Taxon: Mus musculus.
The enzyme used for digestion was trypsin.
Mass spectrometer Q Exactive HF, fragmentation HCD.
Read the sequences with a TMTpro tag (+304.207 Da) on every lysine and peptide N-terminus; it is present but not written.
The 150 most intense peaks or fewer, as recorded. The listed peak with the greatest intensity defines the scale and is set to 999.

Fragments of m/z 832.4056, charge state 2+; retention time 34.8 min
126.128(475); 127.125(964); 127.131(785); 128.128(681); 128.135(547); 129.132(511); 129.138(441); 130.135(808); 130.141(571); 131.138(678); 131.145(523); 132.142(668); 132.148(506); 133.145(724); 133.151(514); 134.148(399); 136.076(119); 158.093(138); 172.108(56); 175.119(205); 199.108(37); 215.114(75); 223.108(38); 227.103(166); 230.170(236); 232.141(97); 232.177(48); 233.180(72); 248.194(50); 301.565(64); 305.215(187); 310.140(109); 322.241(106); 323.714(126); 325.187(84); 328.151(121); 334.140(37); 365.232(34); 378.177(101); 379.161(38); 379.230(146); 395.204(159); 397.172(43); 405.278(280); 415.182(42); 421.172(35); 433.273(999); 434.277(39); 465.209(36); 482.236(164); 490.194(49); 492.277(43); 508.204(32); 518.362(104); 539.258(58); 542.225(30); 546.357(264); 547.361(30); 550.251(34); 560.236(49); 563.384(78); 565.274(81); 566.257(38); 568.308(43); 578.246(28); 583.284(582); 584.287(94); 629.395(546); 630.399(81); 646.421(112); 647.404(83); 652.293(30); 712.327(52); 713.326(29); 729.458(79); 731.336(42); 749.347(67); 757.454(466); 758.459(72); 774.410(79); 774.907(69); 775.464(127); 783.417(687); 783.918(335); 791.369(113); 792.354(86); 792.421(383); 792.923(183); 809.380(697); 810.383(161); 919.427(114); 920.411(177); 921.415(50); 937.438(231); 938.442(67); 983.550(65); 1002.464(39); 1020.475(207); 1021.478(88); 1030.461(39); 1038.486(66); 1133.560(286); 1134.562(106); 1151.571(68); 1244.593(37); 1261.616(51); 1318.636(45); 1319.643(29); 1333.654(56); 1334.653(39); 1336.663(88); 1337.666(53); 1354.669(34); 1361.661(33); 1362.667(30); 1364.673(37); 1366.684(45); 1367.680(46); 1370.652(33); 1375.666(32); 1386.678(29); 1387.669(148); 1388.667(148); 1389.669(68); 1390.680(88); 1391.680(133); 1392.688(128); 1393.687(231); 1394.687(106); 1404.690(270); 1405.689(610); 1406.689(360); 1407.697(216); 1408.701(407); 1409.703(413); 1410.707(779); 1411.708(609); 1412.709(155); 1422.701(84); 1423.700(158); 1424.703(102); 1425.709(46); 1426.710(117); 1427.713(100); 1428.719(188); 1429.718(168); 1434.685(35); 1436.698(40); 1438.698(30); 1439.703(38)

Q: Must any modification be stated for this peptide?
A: Yes. What should be reported: phosphorylation on T3.

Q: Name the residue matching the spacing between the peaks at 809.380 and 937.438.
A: Gap of 128.058 observed, consistent with residue mass 128.059 for glutamine (Q).

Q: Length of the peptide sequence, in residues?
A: Residue count: 11.

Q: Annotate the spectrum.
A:
reporter ion	126.128
reporter ion	127.125
reporter ion	127.131
reporter ion	128.128
reporter ion	128.135
reporter ion	129.132
reporter ion	129.138
reporter ion	130.135
reporter ion	130.141
reporter ion	131.138
reporter ion	131.145
reporter ion	132.142
reporter ion	132.148
reporter ion	133.145
reporter ion	133.151
reporter ion	134.148
imm(Y)	136.076
y1-NH3	158.093
y1	175.119
PE-CO internal	199.108
y2-NH3	215.114
PE internal	227.103
y2	232.141
cleaved tag	305.215
PET-H2O internal	310.140
PET internal	328.151
y3-NH3	378.177
y3	395.204
a1	405.278
PETS internal	415.182
b1	433.273
b1 iso1	434.277
y4-NH3	465.209
y4	482.236
a2	518.362
b2	546.357
b2 iso1	547.361
y5-H2O	565.274
y5-NH3	566.257
PETSY internal	578.246
y5	583.284
y5 iso1	584.287
b3-H3PO4	629.395
b3-H3PO4 iso1	630.399
y6	712.327
y6 iso1	713.326
b4-H3PO4	757.454
b4-H3PO4 iso1	758.459
precursor-H3PO4 2+	783.417
precursor-H3PO4 2+ iso1	783.918
y7-H2O	791.369
y7-NH3	792.354
y7	809.380
y7 iso1	810.383
y8-H2O	919.427
y8-NH3	920.411
y8-NH3 iso1	921.415
y8	937.438
y8 iso1	938.442
b6-H3PO4	983.550
y9-H3PO4	1020.475
y9-H3PO4 iso1	1021.478
y10-H3PO4	1133.560
y10-H3PO4 iso1	1134.562

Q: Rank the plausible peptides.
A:
1. QLT(ph)QPETSYGR, 99%

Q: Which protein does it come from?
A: Drebrin-like protein (Dbnl, Q62418), residues 297 to 307.

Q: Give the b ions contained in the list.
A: b1 and b2.

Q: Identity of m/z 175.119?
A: That's y1 at m/z 175.119, in other words the last residue (R), charge 1+.